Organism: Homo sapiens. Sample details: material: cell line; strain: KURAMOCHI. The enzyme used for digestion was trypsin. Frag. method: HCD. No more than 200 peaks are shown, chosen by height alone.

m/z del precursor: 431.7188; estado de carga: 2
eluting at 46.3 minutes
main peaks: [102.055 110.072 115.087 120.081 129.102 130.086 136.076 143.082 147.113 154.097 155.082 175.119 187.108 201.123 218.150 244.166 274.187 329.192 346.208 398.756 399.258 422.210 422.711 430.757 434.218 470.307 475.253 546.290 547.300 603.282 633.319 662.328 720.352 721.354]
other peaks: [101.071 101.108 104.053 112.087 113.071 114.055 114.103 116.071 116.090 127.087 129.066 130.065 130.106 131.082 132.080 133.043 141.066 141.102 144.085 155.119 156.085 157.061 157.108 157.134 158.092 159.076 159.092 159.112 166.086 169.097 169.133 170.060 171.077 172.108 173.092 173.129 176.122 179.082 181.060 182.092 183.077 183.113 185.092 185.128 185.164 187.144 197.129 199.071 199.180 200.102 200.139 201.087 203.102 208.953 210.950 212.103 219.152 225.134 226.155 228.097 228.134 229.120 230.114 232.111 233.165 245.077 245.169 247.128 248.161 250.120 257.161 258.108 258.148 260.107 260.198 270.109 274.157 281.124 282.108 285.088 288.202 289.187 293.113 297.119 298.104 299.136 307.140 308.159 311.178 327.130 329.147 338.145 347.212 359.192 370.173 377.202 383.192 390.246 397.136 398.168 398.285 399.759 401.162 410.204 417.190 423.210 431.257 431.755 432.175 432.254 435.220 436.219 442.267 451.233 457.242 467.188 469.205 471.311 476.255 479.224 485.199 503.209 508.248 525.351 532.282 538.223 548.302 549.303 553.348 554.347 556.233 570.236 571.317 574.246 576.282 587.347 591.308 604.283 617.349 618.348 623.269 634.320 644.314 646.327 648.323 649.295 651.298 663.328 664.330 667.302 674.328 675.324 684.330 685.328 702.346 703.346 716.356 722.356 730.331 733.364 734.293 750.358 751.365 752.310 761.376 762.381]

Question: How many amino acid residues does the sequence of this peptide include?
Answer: It has 9 residues.

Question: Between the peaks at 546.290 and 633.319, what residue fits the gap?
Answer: Gap 87.029: serine (S), residue mass 87.032.

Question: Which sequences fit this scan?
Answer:
1. (+43.01)-VSSAEGAAK - 99%

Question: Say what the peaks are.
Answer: a1 115.087, y8 720.352, b1 143.082, y1-H2O 129.102, y7 633.319, y8+i 721.354, y1 147.113, y4 346.208, y6 546.290, y5 475.253, y1-NH3 130.086, imm. E 102.055, y2 218.150, y2-NH3 201.123, y7+i 634.320, y8-H2O 702.346, y8+2i 722.356, b2-H2O 212.103, b2 230.114, y3 289.187, int(AEG) 258.108, y4+i 347.212, y5+i 476.255, y5-H2O 457.242, a1+i 116.090, y7-H2O²⁺ 308.159, b3-H2O 299.136, y2-H2O 200.139, y1-H2O+i 130.106, b6-H2O 556.233, int(AEGA) 329.147, y8-H2O+i 703.346, imm. K 101.108, b6 574.246, b1+i 144.085, int(GAA) 200.102, y2+i 219.152, b4-H2O 370.173

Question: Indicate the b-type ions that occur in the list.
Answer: b1, b2 and b6.

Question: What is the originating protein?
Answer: Non-histone chromosomal protein HMG-14 (HMGN1, P05114), residues 6 to 14.

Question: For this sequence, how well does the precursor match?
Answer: Calculation gives m/z 431.7169, hence an error of +4.4 ppm.

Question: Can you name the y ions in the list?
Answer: y1, y2, y3, y4, y5, y6, y7 and y8.